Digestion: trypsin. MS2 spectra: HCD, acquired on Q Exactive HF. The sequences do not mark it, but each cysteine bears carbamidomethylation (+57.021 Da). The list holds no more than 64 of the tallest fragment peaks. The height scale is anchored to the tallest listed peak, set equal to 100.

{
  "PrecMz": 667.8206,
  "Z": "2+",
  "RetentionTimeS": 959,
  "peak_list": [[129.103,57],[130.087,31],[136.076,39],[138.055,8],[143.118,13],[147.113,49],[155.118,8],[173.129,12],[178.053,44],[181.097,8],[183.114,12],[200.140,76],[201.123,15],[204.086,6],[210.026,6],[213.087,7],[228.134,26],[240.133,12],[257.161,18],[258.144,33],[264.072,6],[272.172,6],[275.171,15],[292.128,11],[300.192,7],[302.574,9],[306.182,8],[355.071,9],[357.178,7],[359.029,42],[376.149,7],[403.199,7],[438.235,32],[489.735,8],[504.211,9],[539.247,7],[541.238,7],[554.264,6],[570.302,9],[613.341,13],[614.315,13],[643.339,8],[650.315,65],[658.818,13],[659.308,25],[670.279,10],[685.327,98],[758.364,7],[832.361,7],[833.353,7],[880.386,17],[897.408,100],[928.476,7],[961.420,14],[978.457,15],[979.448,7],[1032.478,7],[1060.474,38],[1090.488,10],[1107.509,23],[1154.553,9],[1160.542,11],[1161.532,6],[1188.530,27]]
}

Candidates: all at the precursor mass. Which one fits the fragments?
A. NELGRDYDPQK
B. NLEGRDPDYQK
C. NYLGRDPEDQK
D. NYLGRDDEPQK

The answer is B.

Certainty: very high
Peak identities: b8 at 897.41, b6 at 685.33, a2 at 200.14, y5 at 650.32, y1-H2O at 129.10, y1 at 147.11, Y immonium at 136.08, b9 at 1060.47, y2-NH3 at 258.14, y3 at 438.24, y1-NH3 at 130.09, b10 at 1188.53, b2 at 228.13, precursor-NH3++ at 659.31, y9 at 1107.51, y2-H2O at 257.16, b8-NH3 at 880.39, y8 at 978.46, y2 at 275.17, precursor-H2O++ at 658.82, a10 at 1160.54, internal-YQ at 292.13, y9-NH3 at 1090.49, b5 at 570.30, internal-PDYQ at 504.21, y8++ at 489.74, b3 at 357.18, internal-PDY at 376.15, a9 at 1032.48, internal-DP at 213.09, y9++ at 554.26